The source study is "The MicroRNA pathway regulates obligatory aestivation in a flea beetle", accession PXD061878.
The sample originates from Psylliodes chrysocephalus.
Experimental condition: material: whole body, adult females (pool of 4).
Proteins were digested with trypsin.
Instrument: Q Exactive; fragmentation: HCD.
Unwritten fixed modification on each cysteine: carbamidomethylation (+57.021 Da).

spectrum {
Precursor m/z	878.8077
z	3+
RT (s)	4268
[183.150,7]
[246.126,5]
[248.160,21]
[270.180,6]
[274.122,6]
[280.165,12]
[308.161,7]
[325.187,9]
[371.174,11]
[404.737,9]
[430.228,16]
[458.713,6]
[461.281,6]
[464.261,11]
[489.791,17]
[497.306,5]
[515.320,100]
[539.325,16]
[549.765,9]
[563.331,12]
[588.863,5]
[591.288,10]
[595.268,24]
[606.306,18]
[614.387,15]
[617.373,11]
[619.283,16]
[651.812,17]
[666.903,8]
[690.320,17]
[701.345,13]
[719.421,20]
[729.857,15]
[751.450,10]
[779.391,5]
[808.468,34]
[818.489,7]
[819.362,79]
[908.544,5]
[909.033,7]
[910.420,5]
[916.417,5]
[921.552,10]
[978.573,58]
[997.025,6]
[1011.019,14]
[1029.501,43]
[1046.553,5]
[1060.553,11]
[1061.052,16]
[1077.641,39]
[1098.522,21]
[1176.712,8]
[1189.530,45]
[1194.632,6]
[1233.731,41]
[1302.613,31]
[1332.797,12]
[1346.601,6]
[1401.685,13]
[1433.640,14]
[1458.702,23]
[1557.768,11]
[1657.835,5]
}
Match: (pyro)-QALEGHAEPICIVGVVGIGHVPGITK [0.99]
Mods: cyclisation to pyroglutamate on the N-terminus
Monoisotopic mass: 2633.3999 Da
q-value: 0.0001
Protein match: TraB domain-containing protein (PSYICH_LOCUS5698, A0A9P0CMU8)
Residues: 277-302
Protein's organism: Psylliodes chrysocephalus
Order not fixed by the main ion series: Q1-H6, P22-I24, T25-K26
What each peak is: 246.126 [internal-IC-28], 248.160 [y2], 270.180 [internal-IVG], 274.122 [internal-IC], 371.174 [internal-PIC], 404.737 [y8^2], 458.713 [b9^2], 461.281 [y9^2], 489.791 [y10^2], 497.306 [y5-18], 515.320 [y5], 539.325 [y11^2], 588.863 [y12^2], 591.288 [a6], 595.268 [b11^2], 614.387 [y6], 617.373 [y13^2], 619.283 [b6], 651.812 [b12^2], 666.903 [y14^2], 690.320 [b7], 701.345 [b13^2], 729.857 [b14^2], 751.450 [y7], 779.391 [b15^2], 808.468 [y8], 819.362 [b8], 916.417 [b9], 921.552 [y9], 978.573 [y10], 1011.019 [b20^2], 1029.501 [b10], 1060.553 [b21^2], 1061.052 [b21^2 iso1], 1077.641 [y11], 1176.712 [y12], 1189.530 [b11], 1233.731 [y13], 1302.613 [b12], 1332.797 [y14], 1401.685 [b13], 1458.702 [b14], 1557.768 [b15]